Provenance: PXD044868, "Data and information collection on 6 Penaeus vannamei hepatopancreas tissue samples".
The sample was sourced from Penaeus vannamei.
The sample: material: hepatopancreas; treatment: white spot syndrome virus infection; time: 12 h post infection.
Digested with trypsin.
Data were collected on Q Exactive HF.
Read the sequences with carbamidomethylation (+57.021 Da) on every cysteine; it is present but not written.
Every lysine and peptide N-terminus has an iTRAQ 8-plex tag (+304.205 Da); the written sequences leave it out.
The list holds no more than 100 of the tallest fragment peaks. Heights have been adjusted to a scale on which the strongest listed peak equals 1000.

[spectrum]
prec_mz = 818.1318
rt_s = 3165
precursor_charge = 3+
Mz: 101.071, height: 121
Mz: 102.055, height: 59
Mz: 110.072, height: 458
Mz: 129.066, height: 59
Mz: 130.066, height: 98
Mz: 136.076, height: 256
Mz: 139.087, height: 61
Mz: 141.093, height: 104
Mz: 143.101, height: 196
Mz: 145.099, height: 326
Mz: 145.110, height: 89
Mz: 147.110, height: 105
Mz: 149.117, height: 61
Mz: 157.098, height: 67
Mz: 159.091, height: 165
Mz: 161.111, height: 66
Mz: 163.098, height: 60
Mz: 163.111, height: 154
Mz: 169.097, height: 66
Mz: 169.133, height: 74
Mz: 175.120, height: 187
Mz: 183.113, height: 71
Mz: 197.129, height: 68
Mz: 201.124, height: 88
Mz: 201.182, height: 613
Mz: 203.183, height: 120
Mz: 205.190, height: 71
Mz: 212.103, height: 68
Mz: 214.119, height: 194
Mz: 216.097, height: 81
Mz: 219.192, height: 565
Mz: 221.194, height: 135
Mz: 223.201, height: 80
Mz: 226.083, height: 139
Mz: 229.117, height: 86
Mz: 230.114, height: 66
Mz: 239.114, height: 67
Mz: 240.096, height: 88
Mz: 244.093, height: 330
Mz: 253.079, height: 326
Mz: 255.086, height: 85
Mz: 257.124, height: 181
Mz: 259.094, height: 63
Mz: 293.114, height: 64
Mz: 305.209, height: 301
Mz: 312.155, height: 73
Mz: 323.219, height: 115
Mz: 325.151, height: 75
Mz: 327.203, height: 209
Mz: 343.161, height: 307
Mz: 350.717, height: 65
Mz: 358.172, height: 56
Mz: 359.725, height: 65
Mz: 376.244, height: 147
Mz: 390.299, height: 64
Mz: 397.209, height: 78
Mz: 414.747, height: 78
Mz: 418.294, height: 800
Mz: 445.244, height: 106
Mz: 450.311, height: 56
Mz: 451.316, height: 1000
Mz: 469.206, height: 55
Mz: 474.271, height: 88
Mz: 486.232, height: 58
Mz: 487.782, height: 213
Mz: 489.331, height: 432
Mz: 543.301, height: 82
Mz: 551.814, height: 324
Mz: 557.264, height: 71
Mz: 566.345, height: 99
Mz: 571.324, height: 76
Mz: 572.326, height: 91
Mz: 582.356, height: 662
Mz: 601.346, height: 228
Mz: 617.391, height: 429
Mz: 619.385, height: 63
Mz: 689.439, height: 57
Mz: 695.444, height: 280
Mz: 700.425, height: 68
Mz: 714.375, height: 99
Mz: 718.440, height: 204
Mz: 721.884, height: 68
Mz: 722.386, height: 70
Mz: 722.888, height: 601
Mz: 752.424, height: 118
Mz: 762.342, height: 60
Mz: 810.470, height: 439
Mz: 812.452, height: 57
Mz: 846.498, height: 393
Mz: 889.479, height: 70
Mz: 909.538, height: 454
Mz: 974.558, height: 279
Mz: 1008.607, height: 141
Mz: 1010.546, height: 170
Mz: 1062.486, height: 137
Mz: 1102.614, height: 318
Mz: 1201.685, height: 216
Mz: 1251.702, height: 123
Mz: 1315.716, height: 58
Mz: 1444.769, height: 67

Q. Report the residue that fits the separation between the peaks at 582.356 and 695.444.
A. The match is leucine or isoleucine (L/I): gap 113.088, residue mass 113.084.

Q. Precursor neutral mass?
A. The value is 2451.374 Da, the product of (m/z − 1.00728) and 3.

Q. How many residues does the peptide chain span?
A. The peptide has 16 residues.

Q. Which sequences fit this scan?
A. LAQTQQQVNEVVDIMK
Posterior probability: 99%

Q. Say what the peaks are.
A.
| m/z | ion |
|---|---|
| 101.071 | Imm-Q |
| 102.055 | Imm-E |
| 325.151 | internal-VNE-H2O |
| 343.161 | internal-VNE |
| 358.172 | internal-QTQ |
| 390.299 | a1 |
| 418.294 | b1 |
| 451.316 | y1 |
| 486.232 | internal-QTQQ |
| 489.331 | b2 |
| 582.356 | y2 |
| 617.391 | b3 |
| 695.444 | y3 |
| 700.425 | b4-H2O |
| 718.440 | b4 |
| 810.470 | y4 |
| 812.452 | precursor-NH3+++ |
| 846.498 | b5 |
| 909.538 | y5 |
| 974.558 | b6 |
| 1008.607 | y6 |
| 1102.614 | b7 |
| 1201.685 | b8 |
| 1251.702 | y8 |
| 1315.716 | b9 |
| 1444.769 | b10 |

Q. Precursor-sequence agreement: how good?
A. The m/z calculates to 818.1278, so the error is +4.8 ppm.

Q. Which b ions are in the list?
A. b1, b2, b3, b4, b5, b6, b7, b8, b9 and b10.

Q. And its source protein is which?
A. Putative vesicle-associated membrane protein 2 (C7M84_013146, A0A423SWS5), residues 21 to 36.